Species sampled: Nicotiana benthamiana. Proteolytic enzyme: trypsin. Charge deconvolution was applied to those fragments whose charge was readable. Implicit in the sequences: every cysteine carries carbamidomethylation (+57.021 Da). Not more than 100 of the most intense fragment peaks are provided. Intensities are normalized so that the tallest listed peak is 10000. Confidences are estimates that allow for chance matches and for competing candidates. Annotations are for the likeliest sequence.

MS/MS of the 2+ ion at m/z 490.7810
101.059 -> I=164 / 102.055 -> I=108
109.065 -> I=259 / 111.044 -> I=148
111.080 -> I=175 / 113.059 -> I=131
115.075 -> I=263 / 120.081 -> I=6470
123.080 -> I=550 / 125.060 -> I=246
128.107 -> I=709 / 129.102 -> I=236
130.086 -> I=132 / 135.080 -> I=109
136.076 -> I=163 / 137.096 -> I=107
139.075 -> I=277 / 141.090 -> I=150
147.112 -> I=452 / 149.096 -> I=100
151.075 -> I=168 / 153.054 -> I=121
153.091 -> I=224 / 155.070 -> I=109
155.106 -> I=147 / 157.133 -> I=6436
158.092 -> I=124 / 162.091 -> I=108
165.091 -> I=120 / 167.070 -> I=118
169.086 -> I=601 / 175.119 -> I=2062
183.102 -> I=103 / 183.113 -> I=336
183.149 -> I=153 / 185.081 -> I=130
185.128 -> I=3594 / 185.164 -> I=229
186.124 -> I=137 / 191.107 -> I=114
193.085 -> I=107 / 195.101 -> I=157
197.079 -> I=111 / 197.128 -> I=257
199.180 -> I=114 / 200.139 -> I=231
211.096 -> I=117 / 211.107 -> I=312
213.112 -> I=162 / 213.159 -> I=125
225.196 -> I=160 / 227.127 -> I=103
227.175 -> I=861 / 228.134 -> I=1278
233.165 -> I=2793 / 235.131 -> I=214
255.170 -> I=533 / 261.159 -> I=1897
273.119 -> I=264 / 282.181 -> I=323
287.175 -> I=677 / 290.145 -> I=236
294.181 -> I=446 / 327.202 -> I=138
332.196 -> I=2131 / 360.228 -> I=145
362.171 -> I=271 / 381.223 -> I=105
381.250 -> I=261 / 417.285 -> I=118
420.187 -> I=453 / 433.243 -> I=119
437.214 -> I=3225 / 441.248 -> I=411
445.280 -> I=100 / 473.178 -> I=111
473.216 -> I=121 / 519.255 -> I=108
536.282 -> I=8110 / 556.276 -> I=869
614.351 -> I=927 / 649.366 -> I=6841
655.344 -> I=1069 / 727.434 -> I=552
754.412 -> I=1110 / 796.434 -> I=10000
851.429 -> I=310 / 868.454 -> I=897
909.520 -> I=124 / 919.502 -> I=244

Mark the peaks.
- Imm-F, 120.081
- a2, 157.133
- y1-NH3, 158.092
- y1, 175.119
- b2, 185.128
- LV-CO internal, 185.164
- LV internal, 213.159
- LF-CO internal, 233.165
- LF internal, 261.159
- y2-NH3, 273.119
- y2, 290.145
- b3, 332.196
- FLV internal, 360.228
- VFD internal, 362.171
- a4, 417.285
- y3-NH3, 420.187
- y3, 437.214
- b4, 445.280
- y4-NH3, 519.255
- y4, 536.282
- y5, 649.366
- y6, 796.434
- y7, 909.520

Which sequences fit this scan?
ALFLVFDR
Estimated confidence: 0.99

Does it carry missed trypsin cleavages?
No missed cleavages.

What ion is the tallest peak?
You are looking at y6 at m/z 796.434, which corresponds to the last 6 residues (FLVFDR), charge 1+.

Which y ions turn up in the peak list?
y1, y2, y3, y4, y5, y6 and y7.

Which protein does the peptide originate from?
KH domain-containing protein At4g18375-like (LOC104240439, A0A1U7Y474, Nicotiana sylvestris), residues 147 to 154; the same sequence is also encoded elsewhere (other genes: 2).